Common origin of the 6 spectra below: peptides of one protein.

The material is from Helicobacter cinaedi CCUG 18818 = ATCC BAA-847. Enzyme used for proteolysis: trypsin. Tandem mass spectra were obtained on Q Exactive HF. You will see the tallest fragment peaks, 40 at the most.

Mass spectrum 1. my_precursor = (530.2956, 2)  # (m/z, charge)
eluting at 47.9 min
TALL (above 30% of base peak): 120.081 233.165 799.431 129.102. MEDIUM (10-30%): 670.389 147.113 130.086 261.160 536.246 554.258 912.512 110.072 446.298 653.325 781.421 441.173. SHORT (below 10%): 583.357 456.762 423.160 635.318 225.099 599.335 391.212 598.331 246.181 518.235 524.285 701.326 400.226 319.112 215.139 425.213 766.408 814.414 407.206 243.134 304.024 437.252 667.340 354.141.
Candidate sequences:
1) FLESHSLVK (99%)
Peak labels: 110.072 is immonium H, 120.081 is immonium F, 129.102 is y1-H2O, 130.086 is y1-NH3, 147.113 is y1, 215.139 is y4-NH3 2+, 225.099 is internal-SH, 233.165 is a2, 243.134 is internal-LE, 246.181 is y2, 261.160 is b2, 354.141 is internal-ESH, 391.212 is y7-H2O 2+, 425.213 is internal-SHSL, 437.252 is internal-HSLV, 441.173 is internal-ESHS, 446.298 is y4, 456.762 is y8 2+, 583.357 is y5, 670.389 is y6, 701.326 is b6, 781.421 is y7-H2O, 799.431 is y7, 814.414 is b7, 912.512 is y8

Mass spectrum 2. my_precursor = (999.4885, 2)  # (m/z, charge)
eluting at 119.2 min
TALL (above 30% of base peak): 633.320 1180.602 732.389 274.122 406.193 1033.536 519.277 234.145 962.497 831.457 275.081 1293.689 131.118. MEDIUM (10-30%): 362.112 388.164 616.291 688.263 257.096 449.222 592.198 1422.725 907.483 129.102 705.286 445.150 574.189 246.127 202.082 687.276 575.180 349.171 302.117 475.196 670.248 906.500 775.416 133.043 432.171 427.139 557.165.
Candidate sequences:
1) IC[Carbamidomethyl]NSTEIFAMVVNIGDSK (99%)
Peak labels: 129.102 is y1-H2O, 133.043 is immonium C(cam), 202.082 is internal-NS, 234.145 is y2, 246.127 is a2, 274.122 is b2, 275.081 is internal-C[Carbamidomethyl]N, 349.171 is y3, 362.112 is internal-C[Carbamidomethyl]NS, 388.164 is b3, 406.193 is y4, 432.171 is internal-NSTE, 449.222 is internal-FAMV, 475.196 is b4, 519.277 is y5, 616.291 is y6-NH3, 633.320 is y6, 687.276 is b6-H2O, 688.263 is b6-NH3, 705.286 is b6, 732.389 is y7, 831.457 is y8, 962.497 is y9, 1033.536 is y10, 1180.602 is y11, 1293.689 is y12, 1422.725 is y13

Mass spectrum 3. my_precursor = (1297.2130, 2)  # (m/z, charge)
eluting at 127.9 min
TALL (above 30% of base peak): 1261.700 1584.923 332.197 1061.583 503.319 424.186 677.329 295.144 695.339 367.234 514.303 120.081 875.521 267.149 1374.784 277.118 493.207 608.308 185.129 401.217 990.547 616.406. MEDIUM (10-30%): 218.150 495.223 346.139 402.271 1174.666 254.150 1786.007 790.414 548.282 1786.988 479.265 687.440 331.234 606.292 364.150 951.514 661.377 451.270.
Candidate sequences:
1) AIFFESISNPIISIADSTAITAIAK (99%)
Peak labels: 120.081 is immonium F, 185.129 is b2, 218.150 is y2, 267.149 is internal-FF-CO, 277.118 is internal-FE, 295.144 is internal-FF, 331.234 is y3, 332.197 is b3, 346.139 is internal-FES-H2O, 364.150 is internal-FES, 402.271 is y4, 424.186 is internal-FFE, 451.270 is a4, 479.265 is b4, 503.319 is y5, 608.308 is b5, 616.406 is y6, 677.329 is b6-H2O, 687.440 is y7, 695.339 is b6, 790.414 is b7-H2O, 875.521 is y9, 990.547 is y10, 1061.583 is y11, 1174.666 is y12, 1261.700 is y13, 1374.784 is y14, 1584.923 is y16, 1786.007 is y18

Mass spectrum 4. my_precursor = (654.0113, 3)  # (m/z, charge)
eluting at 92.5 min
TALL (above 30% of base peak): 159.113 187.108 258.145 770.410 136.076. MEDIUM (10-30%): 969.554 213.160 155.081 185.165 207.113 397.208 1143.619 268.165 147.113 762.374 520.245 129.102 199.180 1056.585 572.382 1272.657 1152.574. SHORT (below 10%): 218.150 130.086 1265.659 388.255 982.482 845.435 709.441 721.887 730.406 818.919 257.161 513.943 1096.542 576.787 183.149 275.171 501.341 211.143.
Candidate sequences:
1) SVAYPGLESSPYHALLQK (99%)
Peak labels: 129.102 is y1-H2O, 130.086 is y1-NH3, 136.076 is immonium Y, 147.113 is y1, 155.081 is internal-PG, 159.113 is a2, 187.108 is b2, 257.161 is y2-H2O, 258.145 is b3, 268.165 is internal-PGL, 275.171 is y2, 388.255 is y3, 397.208 is internal-PGLE, 501.341 is y4, 572.382 is y5, 709.441 is y6, 721.887 is y13 2+, 770.410 is y14 2+, 969.554 is y8, 1056.585 is y9, 1143.619 is y10, 1272.657 is y11

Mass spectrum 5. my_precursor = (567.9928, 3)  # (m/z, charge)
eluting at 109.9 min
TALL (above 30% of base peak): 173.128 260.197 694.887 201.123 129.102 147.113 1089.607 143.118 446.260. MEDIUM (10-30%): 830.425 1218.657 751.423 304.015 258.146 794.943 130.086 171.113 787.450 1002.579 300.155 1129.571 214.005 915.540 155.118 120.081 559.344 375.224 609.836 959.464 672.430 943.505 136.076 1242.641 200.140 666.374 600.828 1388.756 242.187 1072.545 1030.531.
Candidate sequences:
1) LSIGLESSKDLIADLK (99%)
Peak labels: 129.102 is y1-H2O, 130.086 is y1-NH3, 143.118 is internal-IG-CO, 147.113 is y1, 171.113 is internal-IG, 173.128 is a2, 201.123 is b2, 242.187 is y2-H2O, 258.146 is internal-SIG, 260.197 is y2, 300.155 is internal-GLE, 375.224 is y3, 446.260 is y4, 559.344 is y5, 600.828 is y11-H2O 2+, 609.836 is y11 2+, 666.374 is y12 2+, 672.430 is y6, 694.887 is y13 2+, 751.423 is y14 2+, 787.450 is y7, 794.943 is y15 2+, 915.540 is y8, 1002.579 is y9, 1030.531 is b10, 1089.607 is y10, 1218.657 is y11, 1388.756 is y13

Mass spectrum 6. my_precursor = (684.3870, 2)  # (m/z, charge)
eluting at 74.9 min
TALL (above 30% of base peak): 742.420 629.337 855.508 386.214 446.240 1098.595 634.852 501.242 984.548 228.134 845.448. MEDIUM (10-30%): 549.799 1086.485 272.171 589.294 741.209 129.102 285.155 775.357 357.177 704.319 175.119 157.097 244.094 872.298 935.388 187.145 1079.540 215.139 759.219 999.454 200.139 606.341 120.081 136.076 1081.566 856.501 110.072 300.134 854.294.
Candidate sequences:
1) VGLNELLKDNPR (99%)
Peak labels: 129.102 is a2, 157.097 is b2, 175.119 is y1, 200.139 is internal-LN-CO, 228.134 is internal-LN, 244.094 is internal-NE, 272.171 is y2, 285.155 is internal-GLN, 357.177 is internal-LNE, 386.214 is y3, 501.242 is y4, 549.799 is y9 2+, 606.341 is y10 2+, 629.337 is y5, 634.852 is y11 2+, 742.420 is y6, 855.508 is y7, 984.548 is y8, 1081.566 is y9-NH3, 1098.595 is y9

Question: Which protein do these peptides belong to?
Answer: O-acetylhomoserine (Thiol)-lyase (metY, A0AAI8ML10).

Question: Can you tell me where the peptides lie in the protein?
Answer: AIFFESISNPIISIADSTAITAIAK (153-177), VGLNELLKDNPR (228-239), FLESHSLVK (311-319), SVAYPGLESSPYHALLQK (320-337), ICNSTEIFAMVVNIGDSK (361-378), LSIGLESSKDLIADLK (409-424).

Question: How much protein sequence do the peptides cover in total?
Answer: The sequence coverage is 98 of 429 residues, equal to 23%.